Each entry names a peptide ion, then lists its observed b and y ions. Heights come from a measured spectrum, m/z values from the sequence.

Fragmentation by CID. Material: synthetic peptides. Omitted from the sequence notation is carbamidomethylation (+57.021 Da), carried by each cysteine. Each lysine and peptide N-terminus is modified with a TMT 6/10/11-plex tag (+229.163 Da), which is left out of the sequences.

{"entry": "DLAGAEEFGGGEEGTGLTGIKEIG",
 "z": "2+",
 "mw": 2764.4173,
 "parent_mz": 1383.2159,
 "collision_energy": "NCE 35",
 "ions": [[458.281, 200, "b2"], [529.318, 310, "b3"], [586.340, 320, "b4"], [657.377, 450, "b5"], [675.424, 450, "y4"], [786.419, 640, "b6"], [788.508, 100, "y5"], [845.529, 420, "y6"], [915.462, 950, "b7"], [946.577, 430, "y7"], [1059.661, 140, "y8"], [1062.531, 620, "b8"], [1116.683, 470, "y9"], [1119.060, 30, "y21^2+"], [1119.552, 360, "b9"], [1176.573, 260, "b10"], [1211.121, 140, "y23^2+"], [1217.730, 170, "y10"], [1224.637, 760, "b21^2+"], [1233.595, 210, "b11"], [1274.752, 920, "y11"], [1289.158, 920, "b22^2+"], [1345.700, 1000, "b23^2+"], [1362.637, 260, "b12"], [1403.794, 280, "y12"], [1491.680, 570, "b13"], [1532.837, 120, "y13"], [1548.702, 150, "b14"], [1589.858, 220, "y14"], [1646.880, 300, "y15"], [1649.749, 180, "b15"], [1703.901, 620, "y16"], [1706.771, 120, "b16"], [1819.855, 220, "b17"], [1850.970, 430, "y17"], [1920.902, 130, "b18"], [1977.924, 90, "b19"], [1980.012, 240, "y18"]]}

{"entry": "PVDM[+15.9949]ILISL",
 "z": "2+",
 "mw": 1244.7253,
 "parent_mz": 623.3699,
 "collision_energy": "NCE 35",
 "ions": [[219.134, 345, "y2"], [332.218, 146, "y3"], [445.302, 73, "y4"], [541.318, 36, "b3"], [558.386, 1000, "y5"], [688.354, 18, "b4"], [801.438, 182, "b5"], [914.522, 655, "b6"], [1027.606, 909, "b7"]]}

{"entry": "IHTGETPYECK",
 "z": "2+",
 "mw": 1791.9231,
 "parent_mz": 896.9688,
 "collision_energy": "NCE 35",
 "ions": [[343.254, 260, "b1"], [376.276, 130, "y1"], [463.236, 20, "y5^2+"], [480.313, 260, "b2"], [536.306, 330, "y2"], [564.798, 10, "b8^2+"], [578.281, 10, "y7^2+"], [581.361, 140, "b3"], [638.382, 90, "b4"], [665.349, 150, "y3"], [725.845, 450, "y10^2+"], [767.425, 470, "b5"], [828.412, 70, "y4"], [868.473, 190, "b6"], [925.465, 1000, "y5"], [965.525, 10, "b7"], [1026.513, 510, "y6"], [1128.589, 70, "b8"], [1155.555, 90, "y7"], [1212.577, 600, "y8"], [1257.631, 230, "b9"], [1313.625, 470, "y9"], [1417.662, 40, "b10"], [1450.683, 470, "y10"]]}

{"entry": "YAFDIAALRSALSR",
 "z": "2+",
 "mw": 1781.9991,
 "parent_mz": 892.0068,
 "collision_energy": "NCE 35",
 "ions": [[393.234, 100, "b1"], [446.272, 20, "y4"], [464.271, 100, "b2"], [472.785, 20, "y9^2+"], [529.327, 170, "y10^2+"], [533.304, 80, "y5"], [611.339, 60, "b3"], [625.858, 20, "b9^2+"], [660.375, 30, "y12^2+"], [669.374, 20, "b10^2+"], [689.405, 20, "y6"], [695.894, 40, "y13^2+"], [704.893, 30, "b11^2+"], [726.366, 1000, "b4"], [761.435, 250, "b12^2+"], [802.489, 40, "y7"], [804.951, 160, "b13^2+"], [839.450, 100, "b5"], [873.526, 180, "y8"], [910.487, 90, "b6"], [944.564, 40, "y9"], [981.524, 80, "b7"], [1057.648, 560, "y10"], [1094.608, 60, "b8"], [1172.675, 30, "y11"], [1250.709, 70, "b9"], [1319.743, 10, "y12"], [1337.741, 10, "b10"], [1390.780, 20, "y13"], [1408.779, 10, "b11"], [1521.863, 20, "b12"], [1608.895, 70, "b13"]]}

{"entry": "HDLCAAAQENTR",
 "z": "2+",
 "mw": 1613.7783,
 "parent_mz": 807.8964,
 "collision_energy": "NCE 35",
 "ions": [[276.167, 10, "y2"], [359.678, 10, "y6^2+"], [367.229, 200, "b1"], [390.210, 130, "y3"], [449.226, 50, "b6^2+"], [482.256, 910, "b2"], [484.745, 20, "b7^2+"], [519.252, 50, "y4"], [548.774, 20, "b8^2+"], [567.272, 40, "y10^2+"], [595.340, 200, "b3"], [613.295, 40, "b9^2+"], [647.311, 90, "y5"], [670.317, 20, "b10^2+"], [718.348, 190, "y6"], [720.841, 20, "b11^2+"], [755.371, 170, "b4"], [789.385, 230, "y7"], [826.408, 150, "b5"], [860.422, 180, "y8"], [897.445, 280, "b6"], [968.482, 220, "b7"], [1020.453, 320, "y9"], [1096.541, 140, "b8"], [1133.537, 1000, "y10"], [1225.583, 190, "b9"], [1248.564, 530, "y11"], [1339.626, 50, "b10"], [1440.674, 70, "b11"]]}

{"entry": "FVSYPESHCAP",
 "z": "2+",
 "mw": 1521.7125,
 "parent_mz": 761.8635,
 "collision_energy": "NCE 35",
 "ions": [[476.307, 10, "b2"], [484.197, 10, "y4"], [563.339, 10, "b3"], [571.229, 20, "y5"], [588.798, 70, "b8^2+"], [668.813, 480, "b9^2+"], [704.332, 1000, "b10^2+"], [726.402, 50, "b4"], [797.325, 30, "y7"], [952.498, 60, "b6"], [1039.530, 40, "b7"], [1176.589, 30, "b8"]]}

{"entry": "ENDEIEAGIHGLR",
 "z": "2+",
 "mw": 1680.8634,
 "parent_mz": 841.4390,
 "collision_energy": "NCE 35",
 "ions": [[345.224, 50, "y3"], [359.213, 120, "b1"], [473.256, 110, "b2"], [482.283, 100, "y4"], [483.280, 10, "y9^2+"], [588.283, 1000, "b3"], [595.367, 20, "y5"], [652.389, 120, "y6"], [662.336, 10, "y12^2+"], [669.330, 130, "b10^2+"], [697.841, 210, "b11^2+"], [717.325, 300, "b4"], [723.426, 580, "y7"], [754.383, 140, "b12^2+"], [830.409, 110, "b5"], [852.469, 140, "y8"], [959.452, 380, "b6"], [965.553, 230, "y9"], [1030.489, 80, "b7"], [1087.510, 220, "b8"], [1094.595, 890, "y10"], [1200.595, 250, "b9"], [1209.622, 90, "y11"], [1323.665, 200, "y12"], [1337.653, 40, "b10"], [1394.675, 30, "b11"], [1507.759, 120, "b12"]]}

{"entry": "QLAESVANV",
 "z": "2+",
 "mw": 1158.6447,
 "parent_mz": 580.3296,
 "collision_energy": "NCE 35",
 "ions": [[232.129, 296, "y2"], [303.166, 315, "y3"], [358.229, 74, "b1"], [402.235, 93, "y4"], [471.313, 222, "b2"], [489.267, 185, "y5"], [542.350, 241, "b3"], [618.309, 74, "y6"], [671.393, 426, "b4"], [689.346, 56, "y7"], [758.425, 259, "b5"], [802.430, 37, "y8"], [857.493, 963, "b6"], [928.530, 1000, "b7"], [1042.573, 56, "b8"]]}

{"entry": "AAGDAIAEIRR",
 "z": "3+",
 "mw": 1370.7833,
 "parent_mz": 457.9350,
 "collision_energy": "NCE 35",
 "ions": [[175.119, 333, "y1"], [222.656, 189, "y3^2+"], [287.177, 56, "y4^2+"], [301.207, 33, "b1"], [322.696, 111, "y5^2+"], [331.220, 22, "y2"], [372.244, 33, "b2"], [379.238, 33, "y6^2+"], [414.756, 1000, "y7^2+"], [429.266, 44, "b3"], [444.304, 211, "y3"], [472.270, 33, "y8^2+"], [500.780, 33, "y9^2+"], [536.299, 89, "y10^2+"], [544.293, 611, "b4"], [573.347, 178, "y4"], [599.343, 578, "b10^2+"], [615.330, 411, "b5"], [644.384, 111, "y5"], [728.414, 100, "b6"], [757.468, 33, "y6"], [799.451, 33, "b7"], [928.494, 78, "b8"], [1041.578, 11, "b9"]]}

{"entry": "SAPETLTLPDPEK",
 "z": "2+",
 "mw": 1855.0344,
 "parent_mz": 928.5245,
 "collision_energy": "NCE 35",
 "ions": [[317.202, 20, "b1"], [376.276, 140, "y1"], [388.239, 60, "b2"], [505.318, 20, "y2"], [602.371, 1000, "y3"], [614.335, 50, "b4"], [715.382, 50, "b5"], [717.398, 10, "y4"], [814.451, 220, "y5"], [828.466, 120, "b6"], [929.514, 50, "b7"], [1028.583, 60, "y7"], [1042.598, 240, "b8"], [1139.651, 10, "b9"], [1141.667, 20, "y8"], [1242.714, 30, "y9"], [1254.678, 760, "b10"], [1468.810, 70, "y11"], [1480.773, 20, "b12"], [1539.847, 10, "y12"]]}

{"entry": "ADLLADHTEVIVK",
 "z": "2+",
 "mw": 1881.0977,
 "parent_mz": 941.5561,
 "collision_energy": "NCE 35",
 "ions": [[301.207, 20, "b1"], [376.276, 390, "y1"], [416.234, 340, "b2"], [475.344, 220, "y2"], [527.827, 20, "y7^2+"], [529.318, 240, "b3"], [533.790, 30, "b8^2+"], [585.340, 60, "y8^2+"], [588.428, 220, "y3"], [598.311, 90, "b9^2+"], [642.402, 210, "b4"], [647.846, 120, "b10^2+"], [687.497, 120, "y4"], [704.388, 40, "b11^2+"], [713.440, 210, "b5"], [733.943, 40, "y11^2+"], [753.922, 120, "b12^2+"], [791.456, 30, "y12^2+"], [816.539, 100, "y5"], [828.466, 1000, "b6"], [917.587, 200, "y6"], [965.525, 70, "b7"], [1054.646, 670, "y7"], [1066.573, 30, "b8"], [1169.673, 220, "y8"], [1195.616, 120, "b9"], [1240.710, 220, "y9"], [1294.684, 180, "b10"], [1353.794, 110, "y10"], [1407.768, 150, "b11"], [1466.878, 210, "y11"], [1506.837, 170, "b12"]]}

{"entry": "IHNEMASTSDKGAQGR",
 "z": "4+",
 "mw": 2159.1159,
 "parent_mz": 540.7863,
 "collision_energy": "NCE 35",
 "ions": [[175.119, 20, "y1"], [216.122, 10, "y4^2+"], [240.660, 60, "b2^2+"], [244.632, 30, "y5^2+"], [297.682, 310, "b3^2+"], [343.254, 60, "b1"], [360.199, 20, "y3"], [362.203, 1000, "b4^2+"], [383.546, 10, "y9^3+"], [412.556, 20, "y10^3+"], [423.261, 260, "y6^2+"], [427.723, 520, "b5^2+"], [431.236, 20, "y4"], [436.235, 20, "y11^3+"], [463.242, 390, "b6^2+"], [480.313, 440, "b2"], [488.258, 80, "y5"], [506.758, 100, "b7^2+"], [522.930, 130, "y13^3+"], [524.291, 410, "y8^2+"], [557.282, 30, "b8^2+"], [558.296, 40, "b11^3+"], [560.944, 30, "y14^3+"], [574.815, 370, "y9^2+"], [577.303, 10, "b12^3+"], [594.356, 60, "b3"], [600.798, 80, "b9^2+"], [600.982, 20, "b13^3+"], [606.630, 10, "y15^3+"], [618.331, 700, "y10^2+"], [643.668, 20, "b14^3+"], [653.849, 790, "y11^2+"], [658.311, 80, "b10^2+"], [662.675, 30, "b15^3+"], [719.370, 880, "y12^2+"], [723.399, 80, "b4"], [783.891, 140, "y13^2+"], [836.940, 20, "b11^2+"], [840.912, 20, "y14^2+"], [854.439, 10, "b5"], [925.476, 10, "b6"]]}

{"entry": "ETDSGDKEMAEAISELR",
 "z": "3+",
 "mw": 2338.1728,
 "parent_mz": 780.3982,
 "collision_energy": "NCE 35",
 "ions": [[288.203, 260, "y2"], [359.213, 60, "b1"], [417.246, 10, "y3"], [460.260, 30, "b2"], [504.278, 50, "y4"], [574.784, 40, "y10^2+"], [575.287, 610, "b3"], [596.317, 80, "b7^2+"], [617.362, 40, "y5"], [660.838, 200, "b8^2+"], [662.319, 40, "b4"], [688.399, 190, "y6"], [719.341, 30, "b5"], [726.358, 140, "b9^2+"], [753.413, 1000, "y11^2+"], [761.877, 140, "b10^2+"], [810.927, 40, "y12^2+"], [817.441, 90, "y7"], [826.398, 470, "b11^2+"], [834.368, 670, "b6"], [839.438, 60, "y13^2+"], [861.916, 250, "b12^2+"], [882.954, 600, "y14^2+"], [888.479, 80, "y8"], [918.458, 170, "b13^2+"], [940.467, 70, "y15^2+"], [961.974, 80, "b14^2+"], [990.991, 190, "y16^2+"], [1019.519, 120, "y9"], [1026.496, 740, "b15^2+"], [1083.038, 210, "b16^2+"], [1148.562, 50, "y10"]]}